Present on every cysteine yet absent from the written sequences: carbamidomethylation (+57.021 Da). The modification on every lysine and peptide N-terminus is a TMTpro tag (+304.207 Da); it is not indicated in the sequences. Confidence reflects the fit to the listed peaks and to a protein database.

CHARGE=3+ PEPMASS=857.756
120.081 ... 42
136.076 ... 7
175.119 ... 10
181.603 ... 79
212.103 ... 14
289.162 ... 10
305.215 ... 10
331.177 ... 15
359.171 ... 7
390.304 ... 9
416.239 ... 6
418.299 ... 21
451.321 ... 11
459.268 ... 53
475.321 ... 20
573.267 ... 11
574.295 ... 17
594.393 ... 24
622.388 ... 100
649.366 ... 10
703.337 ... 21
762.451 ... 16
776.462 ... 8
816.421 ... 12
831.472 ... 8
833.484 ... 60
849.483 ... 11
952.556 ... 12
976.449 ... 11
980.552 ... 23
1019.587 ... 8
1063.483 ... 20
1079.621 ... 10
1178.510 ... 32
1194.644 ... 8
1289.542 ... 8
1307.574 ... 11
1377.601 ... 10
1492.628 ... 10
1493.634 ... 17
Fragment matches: 175.119: y1, 289.162: y2, 459.268: y4, 574.295: y5, 703.337: y6, 816.421: y7, 976.449: y8, 1063.483: y9, 1178.510: y10, 1377.601: y12, 1492.628: y13, 418.299: b1, 475.321: b2, 622.388: b3, 776.462: b5, 833.484: b6, 980.552: b7, 1079.621: b8, 1194.644: b9, 1289.542: y11-NH3, 390.304: a1, 594.393: a3, 952.556: a7, 212.103: internal PGG, 359.171: internal GFPG, 573.267: internal PGGFVD, 120.081: imm(F), 305.215: cleaved tag, 1493.634: y13 iso1
Sequence: LGFPGGFVDAQDSCLEDGLNR 99%
Mods: only the fixed ones | Molecular formula: C105[13C]7H172N28[15N]2O37S | Calculated mass: 2570.2396 Da | Matched intensity: 77% | Backbone bonds with an ion: 17 of 20 | Precursor neutral mass: 2570.246 Da | Stretches of unproven order: P4-G5, A10-Q11, G18-L19

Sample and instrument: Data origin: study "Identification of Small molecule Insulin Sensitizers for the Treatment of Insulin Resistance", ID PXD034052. In terms of species, the sample is from Mus musculus. Reduction, alkylation, SP3 cleanup, trypsin/Lys-C digestion, TMTpro-16plex labelling, pooling, basic pH reverse-phase fractionation (24 fractions, 12 analysed), stage-tip desalting, LC-MS/MS on Orbitrap Eclipse. Conditions of this sample: multiplex: pooled TMTpro-16plex channels of mixed experimental conditions. Proteolysis: trypsin. Spectra from Orbitrap Eclipse, fragmentation method HCD.